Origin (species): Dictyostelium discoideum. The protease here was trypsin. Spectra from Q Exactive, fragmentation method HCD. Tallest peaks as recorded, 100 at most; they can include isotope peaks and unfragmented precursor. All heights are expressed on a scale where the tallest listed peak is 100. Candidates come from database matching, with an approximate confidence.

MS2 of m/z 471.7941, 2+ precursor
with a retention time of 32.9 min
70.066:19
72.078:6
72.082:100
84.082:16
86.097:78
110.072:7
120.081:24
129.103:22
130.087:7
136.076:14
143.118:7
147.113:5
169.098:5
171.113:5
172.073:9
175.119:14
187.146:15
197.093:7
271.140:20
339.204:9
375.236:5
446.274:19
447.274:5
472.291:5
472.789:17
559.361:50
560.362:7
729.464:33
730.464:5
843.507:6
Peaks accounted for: immonium V 72.082, immonium L/I 86.097, y5 559.361, y7 729.464, b3 271.140, y4 446.274, y1 175.119, NG internal 172.073, y5 isotope 560.362, GI-CO internal 143.118, b2-NH3 197.093, y8 843.507, y4 isotope 447.274, y7 isotope 730.464, y3 375.236, GI internal 171.113
Sequence: VNGILAVTR
ID confidence: very high, 99%
Other contenders: nothing close
Modified residues: none
Formula: C41H75N13O12
Error: +8.3 ppm
Cleavages seen: 7 of 8
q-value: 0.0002
Source protein: Protein phosphatase 2C-related protein (DDB_G0284243, Q54PX6)
Residues: 313-321
Species: Dictyostelium discoideum
Residues the ladder does not order: V7-T8